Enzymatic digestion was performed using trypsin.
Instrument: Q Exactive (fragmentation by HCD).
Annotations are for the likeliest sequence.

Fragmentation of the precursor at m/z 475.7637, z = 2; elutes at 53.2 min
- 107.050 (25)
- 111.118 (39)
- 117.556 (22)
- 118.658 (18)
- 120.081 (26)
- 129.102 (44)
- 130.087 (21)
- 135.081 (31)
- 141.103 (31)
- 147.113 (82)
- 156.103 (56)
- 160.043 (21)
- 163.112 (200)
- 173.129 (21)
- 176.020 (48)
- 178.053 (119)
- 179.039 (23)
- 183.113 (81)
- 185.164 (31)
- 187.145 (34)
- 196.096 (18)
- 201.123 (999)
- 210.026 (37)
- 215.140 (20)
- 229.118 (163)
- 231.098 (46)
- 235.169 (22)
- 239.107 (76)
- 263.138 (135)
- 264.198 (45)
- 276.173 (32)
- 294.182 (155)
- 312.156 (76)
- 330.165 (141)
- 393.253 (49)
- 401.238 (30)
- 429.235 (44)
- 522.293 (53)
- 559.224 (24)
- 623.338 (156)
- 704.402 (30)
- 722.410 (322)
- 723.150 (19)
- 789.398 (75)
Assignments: [(147.113, "y_1"), (294.182, "y_2"), (393.253, "y_3"), (522.293, "y_4"), (623.338, "y_5"), (722.410, "y_6"), (229.118, "b_2"), (429.235, "b_4"), (129.102, "y_1-H2O"), (130.087, "y_1-NH3"), (276.173, "y_2-H2O"), (704.402, "y_6-H2O"), (201.123, "a_2"), (401.238, "a_4"), (231.098, "internal TE"), (312.156, "internal VTE-H2O"), (330.165, "internal VTE"), (120.081, "imm(F)")]
Peptide call: DIVTEVFK - confident, 99%
Modified residues: none | Precursor mass error: +0.8 ppm | Explained intensity: 66% | Precursor neutral mass: 949.513 Da | Order not fixed by the main ion series: D1-I2